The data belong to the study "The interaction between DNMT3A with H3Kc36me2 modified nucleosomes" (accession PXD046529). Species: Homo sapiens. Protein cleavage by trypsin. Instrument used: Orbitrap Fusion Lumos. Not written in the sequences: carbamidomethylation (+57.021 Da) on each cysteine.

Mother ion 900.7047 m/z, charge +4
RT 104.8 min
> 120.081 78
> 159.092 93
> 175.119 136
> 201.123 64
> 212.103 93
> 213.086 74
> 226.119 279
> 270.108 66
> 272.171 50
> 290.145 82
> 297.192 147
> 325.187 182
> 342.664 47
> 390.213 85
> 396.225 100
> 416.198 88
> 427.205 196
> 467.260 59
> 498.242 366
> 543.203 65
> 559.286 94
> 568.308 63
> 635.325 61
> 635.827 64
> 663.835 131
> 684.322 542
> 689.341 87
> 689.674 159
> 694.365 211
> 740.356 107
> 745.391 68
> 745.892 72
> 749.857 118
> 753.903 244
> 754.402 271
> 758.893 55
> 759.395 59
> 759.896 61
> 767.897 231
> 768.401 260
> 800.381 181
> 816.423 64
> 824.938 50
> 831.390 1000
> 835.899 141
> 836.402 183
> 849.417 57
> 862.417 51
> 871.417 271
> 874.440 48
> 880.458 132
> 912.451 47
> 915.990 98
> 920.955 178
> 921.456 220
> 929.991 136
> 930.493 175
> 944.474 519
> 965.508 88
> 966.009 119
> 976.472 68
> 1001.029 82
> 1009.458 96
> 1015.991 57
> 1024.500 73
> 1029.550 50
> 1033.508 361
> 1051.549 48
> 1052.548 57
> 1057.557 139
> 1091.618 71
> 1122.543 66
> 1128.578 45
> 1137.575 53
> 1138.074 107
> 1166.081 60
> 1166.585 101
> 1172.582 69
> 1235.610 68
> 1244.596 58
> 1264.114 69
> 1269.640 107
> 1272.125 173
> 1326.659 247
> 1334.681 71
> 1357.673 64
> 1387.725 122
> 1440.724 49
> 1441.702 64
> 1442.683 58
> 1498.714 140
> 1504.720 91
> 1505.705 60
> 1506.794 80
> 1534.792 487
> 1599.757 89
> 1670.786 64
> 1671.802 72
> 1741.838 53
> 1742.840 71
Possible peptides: {"VTVE[Dehydrated]HPDKLEEKFPQVAATGDGPDIIFWAHDR": "25%", "VTVEHPDKLE[Dehydrated]EKFPQVAATGDGPDIIFWAHDR": "25%", "VTVEHPD[Dehydrated]KLEEKFPQVAATGDGPDIIFWAHDR": "25%", "VTVEHPDKLEE[Dehydrated]KFPQVAATGDGPDIIFWAHDR": "5%"}
Source protein: Maltose/maltodextrin-binding periplasmic protein (malE, P0AEX9); Observed mass: 3598.790 Da
Peak labels, taking the likeliest candidate: 120.081 (immonium F) | 159.092 (immonium W) | 175.119 (y(1)+) | 201.123 (b(2)+) | 213.086 (internal PD) | 226.119 (internal PQ) | 270.108 (internal DGP) | 290.145 (y(2)+) | 325.187 (internal PQV) | 342.664 (y(5)++) | 396.225 (internal PQVA) | 416.198 (y(6)++) | 427.205 (y(3)+) | 467.260 (internal PQVAA) | 498.242 (y(4)+) | 568.308 (internal PQVAAT) | 635.325 (y(10)++) | 635.827 (y(10)++ iso1) | 663.835 (y(11)++) | 684.322 (y(5)+) | 689.341 (y(19)+++) | 689.674 (y(19)+++ iso1) | 694.365 (b(12)++) | 749.857 (y(13)++) | 758.893 (b(13)-H2O++) | 759.395 (b(13)-H2O++ iso1) | 759.896 (b(13)-H2O++ iso2) | 767.897 (b(13)++) | 768.401 (b(13)++ iso1) | 800.381 (y(14)++) | 816.423 (b(14)++) | 831.390 (y(6)+) | 835.899 (y(15)++) | 836.402 (y(15)++ iso1) | 862.417 (y(16)-H2O++) | 871.417 (y(16)++) | 880.458 (b(15)++) | 920.955 (y(17)++) | 921.456 (y(17)++ iso1) | 929.991 (b(16)++) | 930.493 (b(16)++ iso1) | 944.474 (y(7)+) | 965.508 (b(17)++) | 966.009 (b(17)++ iso1) | 976.472 (y(18)-NH3++) | 1001.029 (b(18)++) | 1024.500 (y(19)-H2O++) | 1033.508 (y(19)++) | 1051.549 (b(19)++) | 1057.557 (y(8)+) | 1128.578 (b(21)-H2O++) | 1137.575 (b(21)++) | 1138.074 (b(21)++ iso1) | 1166.081 (b(22)++) | 1166.585 (b(22)++ iso1) | 1172.582 (y(9)+) | 1235.610 (y(22)++) | 1269.640 (y(10)+) | 1272.125 (b(24)++) | 1326.659 (y(11)+) | 1387.725 (b(12)+) | 1498.714 (y(13)+) | 1506.794 (a(13)+) | 1534.792 (b(13)+) | 1599.757 (y(14)+) | 1670.786 (y(15)+) | 1671.802 (y(15)+ iso1) | 1741.838 (y(16)+) | 1742.840 (y(16)+ iso1)